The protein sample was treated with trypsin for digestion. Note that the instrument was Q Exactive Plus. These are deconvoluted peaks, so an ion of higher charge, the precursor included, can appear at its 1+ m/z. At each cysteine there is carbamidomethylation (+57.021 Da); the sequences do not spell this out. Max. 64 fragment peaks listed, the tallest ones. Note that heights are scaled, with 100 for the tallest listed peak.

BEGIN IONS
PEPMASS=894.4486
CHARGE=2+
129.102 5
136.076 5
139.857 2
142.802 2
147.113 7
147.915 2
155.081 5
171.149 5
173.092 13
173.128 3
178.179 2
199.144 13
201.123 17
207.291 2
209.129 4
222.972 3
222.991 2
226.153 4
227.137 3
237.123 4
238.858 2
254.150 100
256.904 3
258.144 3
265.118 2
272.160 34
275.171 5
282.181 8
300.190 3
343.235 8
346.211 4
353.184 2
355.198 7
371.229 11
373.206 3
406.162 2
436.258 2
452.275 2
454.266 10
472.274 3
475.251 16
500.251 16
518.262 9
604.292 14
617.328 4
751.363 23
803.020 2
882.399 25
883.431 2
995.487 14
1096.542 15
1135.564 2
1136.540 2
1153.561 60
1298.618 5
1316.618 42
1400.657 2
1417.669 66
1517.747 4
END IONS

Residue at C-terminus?
The residue is lysine (K).

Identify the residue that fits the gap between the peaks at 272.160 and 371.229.
A gap of 99.069 fits valine (V), residue mass 99.068.

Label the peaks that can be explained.
129.102 y1-H2O, 136.076 imm(Y), 147.113 y1, 155.081 b2-H2O, 171.149 int VV-CO, 173.092 b2, 173.128 int TV-CO, 199.144 int VV, 201.123 int TV, 237.123 int TY-CO, 254.150 b3-H2O, 258.144 y2-NH3, 265.118 int TY, 272.160 b3, 275.171 y2, 282.181 int TVV-H2O, 300.190 int TVV, 343.235 a4, 346.211 y3, 371.229 b4, 406.162 int FEE, 454.266 b5-H2O, 472.274 b5, 475.251 y4, 604.292 y5, 617.328 b6-H2O, 751.363 y6, 882.399 y7, 995.487 y8, 1096.542 y9, 1136.540 y10-NH3, 1153.561 y10, 1298.618 y11-H2O, 1316.618 y11, 1417.669 y12

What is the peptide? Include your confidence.
ATVVTYGTLMFEEAQK (99%)

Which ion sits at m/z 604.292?
At m/z 604.292: y5, corresponding to the last 5 residues (EEAQK), charge 1+.

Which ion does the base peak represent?
m/z: 254.150 | Ion: b3-H2O | Description: the first 3 residues (ATV), charge 1+ after loss of water

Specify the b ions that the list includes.
b2, b3, b4 and b5.

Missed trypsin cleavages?
No, none.